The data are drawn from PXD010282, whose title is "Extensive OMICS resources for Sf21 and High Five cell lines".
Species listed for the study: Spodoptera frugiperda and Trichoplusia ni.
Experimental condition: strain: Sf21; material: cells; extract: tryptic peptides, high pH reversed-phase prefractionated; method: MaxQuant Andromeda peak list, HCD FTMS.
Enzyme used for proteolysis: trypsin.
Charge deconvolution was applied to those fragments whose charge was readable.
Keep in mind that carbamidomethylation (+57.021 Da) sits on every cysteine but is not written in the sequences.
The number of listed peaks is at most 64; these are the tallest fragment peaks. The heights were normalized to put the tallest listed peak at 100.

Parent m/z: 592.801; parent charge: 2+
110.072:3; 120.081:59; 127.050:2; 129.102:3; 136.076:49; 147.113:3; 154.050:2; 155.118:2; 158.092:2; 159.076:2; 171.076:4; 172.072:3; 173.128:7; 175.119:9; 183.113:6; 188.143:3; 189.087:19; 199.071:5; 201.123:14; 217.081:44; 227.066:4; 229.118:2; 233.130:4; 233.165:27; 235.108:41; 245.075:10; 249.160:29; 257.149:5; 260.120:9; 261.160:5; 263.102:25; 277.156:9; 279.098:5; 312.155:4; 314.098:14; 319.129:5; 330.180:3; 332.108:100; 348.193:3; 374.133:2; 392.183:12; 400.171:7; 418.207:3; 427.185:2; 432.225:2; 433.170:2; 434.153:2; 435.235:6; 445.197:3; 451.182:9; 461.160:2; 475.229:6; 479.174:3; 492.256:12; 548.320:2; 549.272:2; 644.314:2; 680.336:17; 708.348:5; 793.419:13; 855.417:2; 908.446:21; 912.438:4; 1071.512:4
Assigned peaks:
y1 +R 175.12
y4 +PYG 492.26
y6 +ST 680.34
y7 +L 793.42
y8 +D 908.45
y9 +Y 1071.51
b2 +LY 277.16
b3 +D 392.18
y1-NH3 158.09
y4-NH3 475.23
a2 249.16
imm(Y) 136.08
Peptide: LYDLSTPYGR
Match confidence: high
Share of listed intensity explained: 26%
Backbone bonds with an ion: 6 of 9
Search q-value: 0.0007
Precursor neutral mass: 1183.587 Da